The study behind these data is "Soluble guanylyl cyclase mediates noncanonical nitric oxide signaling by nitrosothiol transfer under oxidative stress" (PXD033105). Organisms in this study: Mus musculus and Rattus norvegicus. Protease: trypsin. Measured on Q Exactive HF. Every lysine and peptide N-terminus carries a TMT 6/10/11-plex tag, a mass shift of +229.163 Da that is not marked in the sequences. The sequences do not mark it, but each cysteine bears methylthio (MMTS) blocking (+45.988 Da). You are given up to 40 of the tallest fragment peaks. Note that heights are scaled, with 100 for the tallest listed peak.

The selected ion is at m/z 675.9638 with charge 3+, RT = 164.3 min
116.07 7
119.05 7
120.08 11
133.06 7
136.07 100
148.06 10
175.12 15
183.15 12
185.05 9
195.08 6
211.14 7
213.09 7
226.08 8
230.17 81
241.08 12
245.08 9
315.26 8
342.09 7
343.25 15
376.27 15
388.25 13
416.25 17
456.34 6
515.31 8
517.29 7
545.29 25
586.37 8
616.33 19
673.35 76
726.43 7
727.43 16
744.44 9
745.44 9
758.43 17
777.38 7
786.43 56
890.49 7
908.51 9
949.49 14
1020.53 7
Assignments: Y immonium (136.07) | y1 (148.06) | cleaved tag (230.17) | y2-17 (245.08) | a1 (388.25) | b1 (416.25) | a2 (517.29) | b2 (545.29) | b3 (616.33) | b4 (673.35) | a5 (758.43) | b5 (786.43) | b6 (949.49) | b7 (1020.53)
Match: WEAGIYANQEEEDNE (firm)
Molecular formula: C84[13C]4H125N20[15N]O34; Calculated monoisotopic mass: 2024.8802 Da; Precursor mass error: -5.3 ppm; Explained intensity: 66%; Backbone bonds with an ion: 8 of 14; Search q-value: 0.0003; Neutral mass: 2024.870 Da